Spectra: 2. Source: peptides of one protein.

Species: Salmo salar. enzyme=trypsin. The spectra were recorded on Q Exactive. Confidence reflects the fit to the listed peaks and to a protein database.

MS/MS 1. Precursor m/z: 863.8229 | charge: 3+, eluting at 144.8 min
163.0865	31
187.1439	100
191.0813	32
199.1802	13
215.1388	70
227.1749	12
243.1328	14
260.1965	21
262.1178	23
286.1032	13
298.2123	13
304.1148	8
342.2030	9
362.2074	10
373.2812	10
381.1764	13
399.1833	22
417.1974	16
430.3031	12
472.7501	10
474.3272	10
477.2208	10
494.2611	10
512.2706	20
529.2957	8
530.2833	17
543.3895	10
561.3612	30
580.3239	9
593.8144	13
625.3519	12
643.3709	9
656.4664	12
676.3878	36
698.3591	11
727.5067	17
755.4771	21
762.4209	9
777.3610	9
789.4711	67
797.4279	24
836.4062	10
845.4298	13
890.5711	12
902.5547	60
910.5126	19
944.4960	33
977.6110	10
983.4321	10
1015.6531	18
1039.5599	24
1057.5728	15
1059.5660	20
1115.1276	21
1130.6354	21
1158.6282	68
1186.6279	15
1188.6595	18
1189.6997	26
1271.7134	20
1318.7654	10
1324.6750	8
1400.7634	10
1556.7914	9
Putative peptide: TIFPFRPEAVIESSLIIDSTILK - 99%
Fragment ions:
163.0865	31	none
187.1439	100	y3++
191.0813	32	none
199.1802	13	internal LI-CO
215.1388	70	b2
227.1749	12	internal LI
243.1328	14	internal IE
260.1965	21	y2
262.1178	23	none
286.1032	13	internal ESS-H2O
298.2123	13	none
304.1148	8	internal ESS
342.2030	9	internal VIE
362.2074	10	b3
373.2812	10	y3
381.1764	13	none
399.1833	22	none
417.1974	16	internal IESS
430.3031	12	none
472.7501	10	none
474.3272	10	y4
477.2208	10	none
494.2611	10	none
512.2706	20	none
529.2957	8	none
530.2833	17	b9++
543.3895	10	none
561.3612	30	y5
580.3239	9	none
593.8144	13	none
625.3519	12	none
643.3709	9	none
656.4664	12	none
676.3878	36	y6
698.3591	11	internal PFRPEA
727.5067	17	none
755.4771	21	none
762.4209	9	b6
777.3610	9	none
789.4711	67	y7
797.4279	24	none
836.4062	10	none
845.4298	13	none
890.5711	12	none
902.5547	60	y8
910.5126	19	none
944.4960	33	none
977.6110	10	none
983.4321	10	none
1015.6531	18	none
1039.5599	24	none
1057.5728	15	none
1059.5660	20	b9
1115.1276	21	none
1130.6354	21	a10
1158.6282	68	b10
1186.6279	15	none
1188.6595	18	none
1189.6997	26	y11
1271.7134	20	b11
1318.7654	10	none
1324.6750	8	none
1400.7634	10	b12
1556.7914	9	none

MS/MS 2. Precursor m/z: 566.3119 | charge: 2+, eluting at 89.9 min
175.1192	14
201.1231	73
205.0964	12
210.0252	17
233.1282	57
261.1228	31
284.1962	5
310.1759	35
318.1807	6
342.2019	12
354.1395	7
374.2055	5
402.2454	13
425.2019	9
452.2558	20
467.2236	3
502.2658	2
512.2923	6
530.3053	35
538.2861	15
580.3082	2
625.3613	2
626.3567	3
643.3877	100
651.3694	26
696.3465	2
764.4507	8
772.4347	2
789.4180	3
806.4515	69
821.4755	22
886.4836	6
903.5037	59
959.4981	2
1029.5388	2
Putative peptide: DIPYLQNLR - 99%
Fragment ions:
175.1192	14	y1
201.1231	73	a2
205.0964	12	none
210.0252	17	none
233.1282	57	internal PY-CO
261.1228	31	internal PY
284.1962	5	none
310.1759	35	none
318.1807	6	none
342.2019	12	none
354.1395	7	none
374.2055	5	internal IPY
402.2454	13	y3
425.2019	9	none
452.2558	20	y7++
467.2236	3	none
502.2658	2	internal PYLQ
512.2923	6	y4-H2O
530.3053	35	y4
538.2861	15	none
580.3082	2	none
625.3613	2	none
626.3567	3	y5-NH3
643.3877	100	y5
651.3694	26	none
696.3465	2	none
764.4507	8	none
772.4347	2	none
789.4180	3	y6-NH3
806.4515	69	y6
821.4755	22	none
886.4836	6	y7-NH3
903.5037	59	y7
959.4981	2	none
1029.5388	2	none

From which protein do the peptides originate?
Apolipoprotein B-100 isoform X1 (apobb.1, A0A1S3M8X5).